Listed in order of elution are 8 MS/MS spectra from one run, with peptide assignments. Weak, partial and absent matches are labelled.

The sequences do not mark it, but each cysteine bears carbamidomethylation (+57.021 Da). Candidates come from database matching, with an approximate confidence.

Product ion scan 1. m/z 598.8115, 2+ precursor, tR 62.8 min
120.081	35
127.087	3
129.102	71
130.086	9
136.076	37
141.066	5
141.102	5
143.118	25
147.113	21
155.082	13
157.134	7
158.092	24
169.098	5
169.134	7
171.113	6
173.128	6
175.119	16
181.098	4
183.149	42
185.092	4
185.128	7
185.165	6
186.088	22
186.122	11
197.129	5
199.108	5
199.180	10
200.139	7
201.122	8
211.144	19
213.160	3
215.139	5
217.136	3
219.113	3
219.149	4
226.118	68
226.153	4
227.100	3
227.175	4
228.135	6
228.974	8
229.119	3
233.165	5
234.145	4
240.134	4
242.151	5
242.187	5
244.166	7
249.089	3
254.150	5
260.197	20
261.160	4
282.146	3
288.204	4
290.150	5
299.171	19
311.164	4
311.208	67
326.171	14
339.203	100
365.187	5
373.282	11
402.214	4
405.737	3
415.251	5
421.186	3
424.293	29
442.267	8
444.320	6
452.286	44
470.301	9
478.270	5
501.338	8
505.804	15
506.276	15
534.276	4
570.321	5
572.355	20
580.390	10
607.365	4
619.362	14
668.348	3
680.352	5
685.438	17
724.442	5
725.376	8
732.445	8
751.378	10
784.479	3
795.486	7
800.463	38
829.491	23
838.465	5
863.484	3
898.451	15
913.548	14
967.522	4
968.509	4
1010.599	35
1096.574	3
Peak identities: Imm-F at 120.081 | y1-H2O+ at 129.102 | y1-NH3+ at 130.086 | y1+ at 147.113 | a2+ at 158.092 | b2+ at 186.088 | y2+ at 234.145 | b3-NH3+ at 282.146 | b3+ at 299.171 | y3+ at 365.187 | y4+ at 478.270 | y9++ at 506.276 | y6+ at 680.352 | y7+ at 751.378 | y8+ at 898.451
Best candidate: NAIFAAMLMSK
Reliability: 0.95
Mods: none

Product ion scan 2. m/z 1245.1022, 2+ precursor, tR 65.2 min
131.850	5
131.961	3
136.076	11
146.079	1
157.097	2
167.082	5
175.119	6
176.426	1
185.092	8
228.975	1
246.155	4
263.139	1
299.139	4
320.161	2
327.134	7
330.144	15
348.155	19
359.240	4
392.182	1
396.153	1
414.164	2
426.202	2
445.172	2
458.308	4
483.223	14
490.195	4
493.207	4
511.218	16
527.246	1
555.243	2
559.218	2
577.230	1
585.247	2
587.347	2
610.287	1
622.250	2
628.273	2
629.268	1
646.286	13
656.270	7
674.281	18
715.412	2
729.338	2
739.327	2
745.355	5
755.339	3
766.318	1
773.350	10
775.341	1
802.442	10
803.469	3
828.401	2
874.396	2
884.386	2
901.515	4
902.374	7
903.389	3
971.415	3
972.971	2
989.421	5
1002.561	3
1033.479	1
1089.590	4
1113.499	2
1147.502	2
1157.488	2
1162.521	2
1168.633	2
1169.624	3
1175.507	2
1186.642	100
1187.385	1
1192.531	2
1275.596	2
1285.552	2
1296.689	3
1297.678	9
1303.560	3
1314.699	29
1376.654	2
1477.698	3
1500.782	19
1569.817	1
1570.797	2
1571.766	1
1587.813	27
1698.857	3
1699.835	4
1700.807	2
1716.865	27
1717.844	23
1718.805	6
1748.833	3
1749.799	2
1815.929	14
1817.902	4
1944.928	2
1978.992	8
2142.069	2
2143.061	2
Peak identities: Imm-Y at 136.076 | a2+ at 157.097 | b2-H2O+ at 167.082 | y1+ at 175.119 | b2+ at 185.092 | y2+ at 246.155 | int YV at 263.139 | int YY-CO at 299.139 | a3+ at 320.161 | int YY at 327.134 | b3-H2O+ at 330.144 | b3+ at 348.155 | y3+ at 359.240 | int YVE at 392.182 | int SYY-H2O at 396.153 | int SYY at 414.164 | int YYV at 426.202 | y4+ at 458.308 | a4+ at 483.223 | int YYY at 490.195 | b4-H2O+ at 493.207 | b4+ at 511.218 | int YYVE at 555.243 | int SYYY at 577.230 | y5+ at 587.347 | a5+ at 646.286 | b5-H2O+ at 656.270 | b5+ at 674.281 | y6+ at 715.412 | a6+ at 745.355 | b6-H2O+ at 755.339 | b6+ at 773.350 | y7+ at 802.442 | b7-H2O+ at 884.386 | y8+ at 901.515 | b8-H2O+ at 971.415 | b8+ at 989.421 | y9+ at 1002.561 | y10+ at 1089.590 | a9+ at 1147.502 | b9-H2O+ at 1157.488 | y11-H2O+ at 1168.633 | y11-NH3+ at 1169.624 | b9+ at 1175.507 | y11+ at 1186.642 | b10-H2O+ at 1285.552 | y12-H2O+ at 1296.689 | y12-NH3+ at 1297.678 | b10+ at 1303.560 | y12+ at 1314.699 | y13+ at 1500.782 | y14-NH3+ at 1570.797 | y14+ at 1587.813 | y15-H2O+ at 1698.857 | y15-NH3+ at 1699.835 | y15+ at 1716.865 | y16+ at 1815.929 | y17+ at 1978.992
Best candidate: PSYYYVESWQPSTVSQEVIAR
Reliability: 0.99
Mods: none

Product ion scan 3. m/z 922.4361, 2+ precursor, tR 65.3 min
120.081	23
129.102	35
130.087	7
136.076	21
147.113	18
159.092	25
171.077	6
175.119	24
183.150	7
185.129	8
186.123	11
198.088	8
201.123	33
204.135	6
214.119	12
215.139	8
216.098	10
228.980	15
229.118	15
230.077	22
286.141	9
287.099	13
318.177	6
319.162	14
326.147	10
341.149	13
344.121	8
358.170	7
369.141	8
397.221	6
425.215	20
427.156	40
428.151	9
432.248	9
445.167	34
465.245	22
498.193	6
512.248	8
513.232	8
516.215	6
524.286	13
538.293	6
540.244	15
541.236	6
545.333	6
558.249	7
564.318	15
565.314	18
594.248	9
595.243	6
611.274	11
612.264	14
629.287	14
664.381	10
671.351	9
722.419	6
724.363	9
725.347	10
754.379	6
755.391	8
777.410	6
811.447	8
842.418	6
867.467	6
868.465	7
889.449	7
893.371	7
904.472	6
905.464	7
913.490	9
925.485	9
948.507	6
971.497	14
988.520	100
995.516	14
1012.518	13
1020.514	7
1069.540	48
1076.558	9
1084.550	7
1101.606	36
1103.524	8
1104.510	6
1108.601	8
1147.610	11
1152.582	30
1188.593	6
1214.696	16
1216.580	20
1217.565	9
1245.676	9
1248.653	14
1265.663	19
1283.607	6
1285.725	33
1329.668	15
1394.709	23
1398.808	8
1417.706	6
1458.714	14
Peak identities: Imm-F at 120.081 | Imm-Y at 136.076 | y1+ at 175.119 | b2+ at 230.077 | int GVE at 286.141 | b3+ at 287.099 | b4-NH3+ at 369.141 | b5-NH3+ at 498.193 | y4+ at 565.314 | b6-NH3+ at 611.274 | y5+ at 664.381 | y6+ at 811.447 | y7+ at 925.485 | y8+ at 1012.518 | y9+ at 1069.540 | y10-CH4SO+ at 1152.582 | y10+ at 1216.580 | y11-CH4SO+ at 1265.663 | y11+ at 1329.668 | y12-CH4SO+ at 1394.709 | y12+ at 1458.714
Best candidate: NN[+0.9840]GVELM[+15.9949]GSNFVNYLR
Reliability: 0.90
Mods: deamidation on N2 and oxidation on M7

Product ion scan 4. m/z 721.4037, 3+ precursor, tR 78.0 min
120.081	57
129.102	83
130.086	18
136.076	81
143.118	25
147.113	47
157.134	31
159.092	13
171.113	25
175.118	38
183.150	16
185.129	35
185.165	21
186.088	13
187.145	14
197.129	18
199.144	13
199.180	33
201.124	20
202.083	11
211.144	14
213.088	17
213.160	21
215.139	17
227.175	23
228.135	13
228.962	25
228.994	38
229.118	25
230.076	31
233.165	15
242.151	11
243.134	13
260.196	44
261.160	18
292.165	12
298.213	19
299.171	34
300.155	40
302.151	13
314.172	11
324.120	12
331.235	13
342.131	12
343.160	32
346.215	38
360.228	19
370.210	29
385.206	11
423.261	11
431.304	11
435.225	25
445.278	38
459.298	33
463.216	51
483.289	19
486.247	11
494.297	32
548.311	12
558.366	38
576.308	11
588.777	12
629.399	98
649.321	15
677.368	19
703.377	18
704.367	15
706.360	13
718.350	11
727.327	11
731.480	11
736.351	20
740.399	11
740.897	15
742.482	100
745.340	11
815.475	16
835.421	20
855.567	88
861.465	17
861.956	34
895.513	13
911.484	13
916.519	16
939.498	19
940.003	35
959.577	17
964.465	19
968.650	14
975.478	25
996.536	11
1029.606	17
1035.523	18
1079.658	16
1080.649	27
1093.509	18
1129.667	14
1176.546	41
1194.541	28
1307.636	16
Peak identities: y1-H2O+ at 129.102 | y1-NH3+ at 130.086 | Imm-Y at 136.076 | y1+ at 147.113 | y2+ at 260.196 | b2+ at 292.165 | int LLA at 298.213 | int ALN at 299.171 | y3+ at 331.235 | int ALNA at 370.210 | y4+ at 445.278 | y5+ at 558.366 | b10-H2O++ at 588.777 | y6+ at 629.399 | b5+ at 649.321 | b6+ at 736.351 | y7+ at 742.482 | b7+ at 835.421 | y8+ at 855.567 | b8+ at 964.465 | y9+ at 968.650 | b9+ at 1093.509 | b10-H2O+ at 1176.546 | b11+ at 1307.636
Best candidate: YKEDLSVEETILLALNALK
Reliability: 0.99
Mods: none

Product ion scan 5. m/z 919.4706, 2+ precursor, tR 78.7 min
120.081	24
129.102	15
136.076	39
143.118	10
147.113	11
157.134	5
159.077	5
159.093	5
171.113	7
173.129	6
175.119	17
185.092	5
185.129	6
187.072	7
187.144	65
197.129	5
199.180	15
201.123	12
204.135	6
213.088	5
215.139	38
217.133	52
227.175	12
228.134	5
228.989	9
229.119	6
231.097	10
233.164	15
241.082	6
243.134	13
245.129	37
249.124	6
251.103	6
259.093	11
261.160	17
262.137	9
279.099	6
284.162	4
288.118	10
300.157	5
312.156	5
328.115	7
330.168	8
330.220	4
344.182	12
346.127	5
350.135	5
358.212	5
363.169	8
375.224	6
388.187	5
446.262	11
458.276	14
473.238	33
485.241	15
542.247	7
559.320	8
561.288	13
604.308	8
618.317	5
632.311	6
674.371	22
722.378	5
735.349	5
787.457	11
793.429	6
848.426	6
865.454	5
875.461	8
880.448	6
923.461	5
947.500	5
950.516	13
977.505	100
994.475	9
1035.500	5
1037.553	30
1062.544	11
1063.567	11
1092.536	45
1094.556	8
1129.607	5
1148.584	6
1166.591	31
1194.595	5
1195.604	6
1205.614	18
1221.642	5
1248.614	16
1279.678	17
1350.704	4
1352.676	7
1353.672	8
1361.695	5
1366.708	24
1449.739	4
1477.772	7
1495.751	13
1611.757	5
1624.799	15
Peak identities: Imm-F at 120.081 | Imm-W at 159.093 | y1+ at 175.119 | b2+ at 249.124 | b3+ at 363.169 | y7+ at 735.349 | y8+ at 848.426 | y9+ at 947.500 | y10+ at 1062.544 | y11+ at 1248.614 | y12+ at 1361.695
Best candidate: TFNLLWDVIGSEVGMR via the M+1 peak
Reliability: 0.90
Mods: none

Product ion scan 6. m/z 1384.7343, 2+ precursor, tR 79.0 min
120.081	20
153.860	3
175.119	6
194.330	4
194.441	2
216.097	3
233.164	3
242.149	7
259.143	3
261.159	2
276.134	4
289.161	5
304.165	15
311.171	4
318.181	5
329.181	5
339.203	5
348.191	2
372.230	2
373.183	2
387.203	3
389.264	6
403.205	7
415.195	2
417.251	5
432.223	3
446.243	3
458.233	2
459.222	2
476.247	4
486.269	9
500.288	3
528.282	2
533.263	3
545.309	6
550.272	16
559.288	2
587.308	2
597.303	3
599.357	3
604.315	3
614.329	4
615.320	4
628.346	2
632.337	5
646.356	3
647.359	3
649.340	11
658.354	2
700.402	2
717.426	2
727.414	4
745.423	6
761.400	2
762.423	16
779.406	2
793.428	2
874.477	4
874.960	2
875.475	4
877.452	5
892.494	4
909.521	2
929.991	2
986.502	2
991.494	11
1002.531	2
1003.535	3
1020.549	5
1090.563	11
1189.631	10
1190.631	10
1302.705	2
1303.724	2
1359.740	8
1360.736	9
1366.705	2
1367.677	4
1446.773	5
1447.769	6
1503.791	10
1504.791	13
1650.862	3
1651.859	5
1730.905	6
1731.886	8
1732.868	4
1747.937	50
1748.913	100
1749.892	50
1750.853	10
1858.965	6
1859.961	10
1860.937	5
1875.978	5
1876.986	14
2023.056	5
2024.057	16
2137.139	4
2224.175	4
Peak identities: Imm-F at 120.081 | y1+ at 175.119 | int QS at 216.097 | int FI-CO at 233.164 | int IQ at 242.149 | int FI at 261.159 | int FQ at 276.134 | y2+ at 289.161 | b3+ at 304.165 | int IQS-H2O at 311.171 | int GFI at 318.181 | int IQS at 329.181 | int SLF at 348.191 | y3+ at 403.205 | b4+ at 417.251 | int GFIQ at 446.243 | int FIQS at 476.247 | int LFQP at 486.269 | b5-NH3+ at 528.282 | b5+ at 545.309 | y4+ at 550.272 | int PFGSGI at 559.288 | b6-H2O+ at 614.329 | b6-NH3+ at 615.320 | b6+ at 632.337 | y5+ at 649.340 | a7+ at 717.426 | b7-H2O+ at 727.414 | b7+ at 745.423 | y6+ at 762.423 | b8-NH3+ at 875.475 | y7+ at 877.452 | b8+ at 892.494 | y8+ at 991.494 | b9-H2O+ at 1002.531 | b9-NH3+ at 1003.535 | b9+ at 1020.549 | y9+ at 1090.563 | y10+ at 1189.631 | y10+ 13C at 1190.631 | y11+ at 1302.705 | y12+ at 1359.740 | y12+ 13C at 1360.736 | y13+ at 1446.773 | y13+ 13C at 1447.769 | y14+ at 1503.791 | y14+ 13C at 1504.791 | y15+ at 1650.862 | y15+ 13C at 1651.859 | y17+ at 1875.978 | y17+ 13C at 1876.986 | y18+ at 2023.056 | y18+ 13C at 2024.057
Best candidate: VGFIQSLFQPFGSGIVVNDIVFNNR via the M+1 peak
Reliability: 0.99
Mods: none

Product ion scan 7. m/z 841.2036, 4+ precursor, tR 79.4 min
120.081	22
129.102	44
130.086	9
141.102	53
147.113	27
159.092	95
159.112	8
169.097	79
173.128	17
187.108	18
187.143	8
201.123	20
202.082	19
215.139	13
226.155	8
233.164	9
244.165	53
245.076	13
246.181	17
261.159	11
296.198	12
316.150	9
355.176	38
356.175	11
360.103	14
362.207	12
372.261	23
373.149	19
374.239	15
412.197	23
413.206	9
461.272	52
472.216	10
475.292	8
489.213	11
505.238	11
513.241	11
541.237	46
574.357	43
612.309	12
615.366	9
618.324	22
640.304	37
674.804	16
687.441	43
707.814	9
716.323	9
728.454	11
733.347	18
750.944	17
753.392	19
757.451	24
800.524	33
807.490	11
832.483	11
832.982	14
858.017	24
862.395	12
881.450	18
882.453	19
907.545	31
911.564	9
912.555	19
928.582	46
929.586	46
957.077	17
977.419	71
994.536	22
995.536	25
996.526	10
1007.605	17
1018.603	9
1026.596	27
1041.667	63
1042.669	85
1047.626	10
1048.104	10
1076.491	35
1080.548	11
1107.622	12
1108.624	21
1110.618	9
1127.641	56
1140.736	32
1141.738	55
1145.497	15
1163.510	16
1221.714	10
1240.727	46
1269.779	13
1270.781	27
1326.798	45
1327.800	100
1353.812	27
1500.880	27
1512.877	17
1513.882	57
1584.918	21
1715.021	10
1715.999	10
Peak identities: Imm-F at 120.081 | y1-H2O+ at 129.102 | y1-NH3+ at 130.086 | y1+ at 147.113 | y2-H2O+ at 226.155 | y2+ at 244.165 | int TLF at 362.207 | y3+ at 372.261 | int TLFL at 475.292 | b4+ at 505.238 | b5+ at 618.324 | b12++ at 674.804 | b6-NH3+ at 716.323 | b6+ at 733.347 | y13++ at 750.944 | y14++ at 807.490 | y15++ at 858.017 | b7+ at 862.395 | y16++ at 907.545 | y8+ at 912.555 | y17++ at 957.077 | y18++ at 1007.605 | y9+ at 1026.596 | y10-NH3+ at 1110.618 | y10+ at 1127.641 | y11+ at 1240.727 | y12+ at 1353.812 | y13+ at 1500.880 | y15+ at 1715.021
Best candidate: KNN[+0.9840]FLDENVSDATVVTLFLLTNANELLKPK
Reliability: 0.55
Alternative assignments: KN[+0.9840]NFLDENVSDATVVTLFLLTNANELLKPK (confidence 0.45)
The site of the modification is ambiguous.

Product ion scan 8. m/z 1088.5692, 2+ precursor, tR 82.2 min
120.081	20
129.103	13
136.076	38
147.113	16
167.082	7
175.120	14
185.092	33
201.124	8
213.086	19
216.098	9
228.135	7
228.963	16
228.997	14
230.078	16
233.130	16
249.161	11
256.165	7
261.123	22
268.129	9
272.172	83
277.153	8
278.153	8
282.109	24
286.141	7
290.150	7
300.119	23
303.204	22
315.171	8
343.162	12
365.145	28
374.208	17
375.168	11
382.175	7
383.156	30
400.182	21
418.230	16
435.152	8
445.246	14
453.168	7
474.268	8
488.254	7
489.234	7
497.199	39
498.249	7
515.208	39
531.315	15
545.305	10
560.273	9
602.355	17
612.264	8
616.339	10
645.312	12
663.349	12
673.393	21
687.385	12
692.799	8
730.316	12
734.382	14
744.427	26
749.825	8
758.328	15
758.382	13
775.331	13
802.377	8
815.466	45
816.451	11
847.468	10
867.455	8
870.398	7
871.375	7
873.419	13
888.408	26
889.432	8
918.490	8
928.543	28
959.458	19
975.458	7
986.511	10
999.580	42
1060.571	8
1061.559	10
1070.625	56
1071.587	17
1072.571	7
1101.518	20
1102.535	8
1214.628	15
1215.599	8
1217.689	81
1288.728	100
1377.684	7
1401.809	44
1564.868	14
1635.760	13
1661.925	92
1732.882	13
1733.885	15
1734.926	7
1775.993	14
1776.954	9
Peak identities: Imm-F at 120.081 | y1-H2O+ at 129.103 | Imm-Y at 136.076 | y1+ at 147.113 | a2+ at 185.092 | b2+ at 213.086 | int TN at 216.098 | int PY-CO at 233.130 | int YL-CO at 249.161 | int AAI at 256.165 | int PY at 261.123 | int PST-H2O at 268.129 | int YL at 277.153 | b3-H2O+ at 282.109 | int PST at 286.141 | int AFA at 290.150 | b3+ at 300.119 | y3+ at 303.204 | int PYL at 374.208 | int NPY at 375.168 | b4-H2O+ at 383.156 | int PSTN at 400.182 | y4+ at 418.230 | int PYLA at 445.246 | int NPYL at 488.254 | b5-H2O+ at 497.199 | b5+ at 515.208 | y5+ at 531.315 | y6+ at 602.355 | b6+ at 612.264 | int PYLAFA at 663.349 | y7+ at 673.393 | y8+ at 744.427 | b7+ at 775.331 | y9+ at 815.466 | b8-H2O+ at 870.398 | b8-NH3+ at 871.375 | b8+ at 888.408 | y10+ at 928.543 | b9+ at 959.458 | y11+ at 999.580 | y12+ at 1070.625 | y13+ at 1217.689 | y14+ at 1288.728 | y15+ at 1401.809 | y16+ at 1564.868 | y17+ at 1661.925 | y18+ at 1775.993
Best candidate: DPSTNPYLAFAAIAAAALDGVK
Reliability: 0.99
Mods: none

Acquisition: Conditions of this sample: organism: Metallosphaera javensis and Candidatus Micrarchaeota ARM-1; material: whole cells; treatment: co-culture with symbiont ARM-1. The digesting enzyme was trypsin. The instrument was Orbitrap Exploris 480, and the fragmentation method was HCD.